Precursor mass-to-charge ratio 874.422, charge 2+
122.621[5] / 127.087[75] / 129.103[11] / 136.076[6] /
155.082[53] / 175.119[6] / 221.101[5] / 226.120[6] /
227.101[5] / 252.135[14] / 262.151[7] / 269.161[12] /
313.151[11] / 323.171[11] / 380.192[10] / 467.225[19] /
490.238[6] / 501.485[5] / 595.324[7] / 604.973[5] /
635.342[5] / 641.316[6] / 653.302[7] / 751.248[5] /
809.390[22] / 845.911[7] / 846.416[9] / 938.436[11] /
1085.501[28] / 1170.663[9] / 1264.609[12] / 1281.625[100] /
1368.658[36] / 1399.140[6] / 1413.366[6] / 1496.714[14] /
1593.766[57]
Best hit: GPPQSPVFEGVYNNSR
Confidence: near certain
PTMs: none; Molecular formula: C77H114N22O25; Backbone bonds with an ion: 12 of 15; Protein: Ataxin-2-like protein (ATXN2L, Q8WWM7); Residues: 107-122
Ions assigned:
  127.087 a2
  136.076 Imm-Y
  155.082 b2
  175.119 y1
  226.120 int PQ
  252.135 b3
  262.151 y2
  313.151 int PQS
  323.171 int PPQ
  380.192 b4
  467.225 b5
  490.238 y4
  641.316 y11^2
  653.302 y5
  809.390 y7
  845.911 y15^2
  846.416 y15^2 13C
  938.436 y8
  1085.501 y9
  1264.609 y11-NH3
  1281.625 y11
  1368.658 y12
  1496.714 y13
  1593.766 y14

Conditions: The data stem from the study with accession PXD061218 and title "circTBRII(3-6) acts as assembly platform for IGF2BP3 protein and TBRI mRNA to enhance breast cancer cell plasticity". Sample origin: Homo sapiens. The sample: strain: MDA-MB-231; material: cell lysate; extract: RNA pull-down with biotinylated antisense probe, on-bead tryptic digest. For digestion, trypsin was used. Acquisition details: instrument Orbitrap Exploris 480, fragmentation HCD.